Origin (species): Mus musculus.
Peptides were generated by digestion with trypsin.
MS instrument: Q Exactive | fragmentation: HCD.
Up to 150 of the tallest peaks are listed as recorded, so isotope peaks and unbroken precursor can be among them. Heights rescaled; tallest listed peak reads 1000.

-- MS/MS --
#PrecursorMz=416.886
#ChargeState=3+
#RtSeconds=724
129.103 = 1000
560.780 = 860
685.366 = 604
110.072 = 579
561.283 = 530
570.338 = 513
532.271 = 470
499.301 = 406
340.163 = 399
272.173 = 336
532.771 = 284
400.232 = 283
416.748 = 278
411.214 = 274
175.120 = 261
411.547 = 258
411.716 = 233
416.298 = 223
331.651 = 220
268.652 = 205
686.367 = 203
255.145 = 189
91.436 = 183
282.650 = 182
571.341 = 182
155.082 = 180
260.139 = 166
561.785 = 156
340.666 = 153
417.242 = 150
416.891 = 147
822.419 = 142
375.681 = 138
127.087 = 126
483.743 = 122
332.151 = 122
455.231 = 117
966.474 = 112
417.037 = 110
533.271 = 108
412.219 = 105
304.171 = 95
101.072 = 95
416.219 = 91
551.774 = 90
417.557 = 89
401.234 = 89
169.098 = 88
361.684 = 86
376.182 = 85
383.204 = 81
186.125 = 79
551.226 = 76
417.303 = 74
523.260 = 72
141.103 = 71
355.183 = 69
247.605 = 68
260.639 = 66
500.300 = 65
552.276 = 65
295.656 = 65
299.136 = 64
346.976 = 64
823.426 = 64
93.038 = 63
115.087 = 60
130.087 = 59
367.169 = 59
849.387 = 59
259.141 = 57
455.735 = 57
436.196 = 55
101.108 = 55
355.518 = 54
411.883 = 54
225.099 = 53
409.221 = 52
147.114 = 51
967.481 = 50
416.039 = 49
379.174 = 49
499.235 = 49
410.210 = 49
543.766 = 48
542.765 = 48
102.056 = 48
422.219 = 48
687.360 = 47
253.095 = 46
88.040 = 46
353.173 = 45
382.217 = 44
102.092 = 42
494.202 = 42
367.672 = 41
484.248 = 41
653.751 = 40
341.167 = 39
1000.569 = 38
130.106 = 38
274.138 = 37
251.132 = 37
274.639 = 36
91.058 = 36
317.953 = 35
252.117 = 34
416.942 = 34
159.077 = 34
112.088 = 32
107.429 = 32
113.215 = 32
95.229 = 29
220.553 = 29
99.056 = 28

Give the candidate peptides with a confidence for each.
KGPGSHDAVQPR
Confidence: confident
Other possibilities: none in contention

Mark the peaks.
  88.040 immonium D
  101.072 immonium Q
  101.108 a1
  110.072 immonium H
  112.088 immonium R-NH3
  127.087 int GP-CO
  155.082 int GP
  169.098 b2-NH3
  175.120 y1
  186.125 b2
  225.099 int SH
  253.095 int HD
  255.145 y2-NH3
  272.173 y2
  274.138 b6-NH3(2+)
  282.650 b6(2+)
  299.136 int GPGS
  331.651 b7-NH3(2+)
  332.151 b7-NH3(2+) 13C
  340.163 b7(2+)
  340.666 b7(2+) 13C
  341.167 b7(2+) 13C2
  355.183 y10(3+)
  355.518 y10(3+) 13C
  367.169 b8-NH3(2+)
  367.672 b8-NH3(2+) 13C
  375.681 b8(2+)
  376.182 b8(2+) 13C
  379.174 int PGSH
  383.204 y3-NH3
  400.232 y3
  401.234 y3 13C
  409.221 b5-H2O
  410.210 b5-NH3
  411.214 parent-NH3(3+)
  411.547 parent-NH3(3+) 13C
  411.883 parent-NH3(3+) 13C2
  416.891 parent(3+)
  455.231 y8(2+)
  455.735 y8(2+) 13C
  483.743 y9(2+)
  484.248 y9(2+) 13C
  494.202 int PGSHD
  499.301 y4
  500.300 y4 13C
  523.260 y10-H2O(2+)
  532.271 y10(2+)
  532.771 y10(2+) 13C
  533.271 y10(2+) 13C2
  551.774 y11-H2O(2+)
  552.276 y11-H2O(2+) 13C
  560.780 y11(2+)
  561.283 y11(2+) 13C
  561.785 y11(2+) 13C2
  570.338 y5
  571.341 y5 13C
  685.366 y6
  686.367 y6 13C
  822.419 y7
  823.426 y7 13C
  966.474 y9
  967.481 y9 13C